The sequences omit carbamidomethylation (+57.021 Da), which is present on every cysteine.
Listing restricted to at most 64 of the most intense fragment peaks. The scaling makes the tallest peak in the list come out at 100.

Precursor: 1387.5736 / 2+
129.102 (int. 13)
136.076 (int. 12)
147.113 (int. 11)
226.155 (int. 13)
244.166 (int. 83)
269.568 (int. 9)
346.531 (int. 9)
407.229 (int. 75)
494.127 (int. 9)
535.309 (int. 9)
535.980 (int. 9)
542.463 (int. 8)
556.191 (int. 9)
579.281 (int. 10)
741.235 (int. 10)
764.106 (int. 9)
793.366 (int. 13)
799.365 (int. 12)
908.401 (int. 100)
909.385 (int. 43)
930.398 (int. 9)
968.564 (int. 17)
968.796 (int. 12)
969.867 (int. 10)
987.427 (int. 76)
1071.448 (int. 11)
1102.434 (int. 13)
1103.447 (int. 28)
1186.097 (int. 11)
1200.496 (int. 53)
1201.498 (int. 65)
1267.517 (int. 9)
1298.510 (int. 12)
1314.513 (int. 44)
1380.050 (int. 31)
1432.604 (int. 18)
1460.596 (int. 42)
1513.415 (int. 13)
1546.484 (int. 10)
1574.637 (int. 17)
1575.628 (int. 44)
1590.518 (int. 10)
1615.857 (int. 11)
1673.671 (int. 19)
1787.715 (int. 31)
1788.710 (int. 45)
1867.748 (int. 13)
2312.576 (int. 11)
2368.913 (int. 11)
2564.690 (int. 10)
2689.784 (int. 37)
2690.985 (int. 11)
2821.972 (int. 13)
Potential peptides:
#1 YNMRVEDYEPYPDDGMGYGDYPK	99%
Monoisotopic mass: 2773.1312 Da
Precursor mass error: +0.5 ppm
Share of listed intensity explained: 61%
Protein: NADH dehydrogenase [ubiquinone] 1 beta subcomplex subunit 8, mitochondrial (NDUFB8, O95169)
Species: Homo sapiens
Precursor neutral mass: 2773.133 Da
Residues the ladder does not order: Y1-E6, P10-Y11, P12-D13, G17-Y18, G19-D20
Fragment annotation:
- y1 +K, 147.113
- y2 +P, 244.166
- y3 +Y, 407.229
- y5 +GD, 579.281
- y7 +GY, 799.365
- y8 +M, 930.398
- y9 +G, 987.427
- y10 +D, 1102.434
- y12 +PD, 1314.513
- y14 +PY, 1574.637
- b6, 793.366
- b7 +D, 908.401
- b8 +Y, 1071.448
- b9 +E, 1200.496
- b11 +PY, 1460.596
- b14 +PDD, 1787.715
- y1-H2O, 129.102
- y2-H2O, 226.155
- imm Y, 136.076
- b9 isotope, 1201.498
- b14 isotope, 1788.710

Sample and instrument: The sample analysed here came from Homo sapiens. Sample details: method: Q Exactive, LC-MS/MS. Proteolysis was carried out with trypsin. Fragmentation = HCD.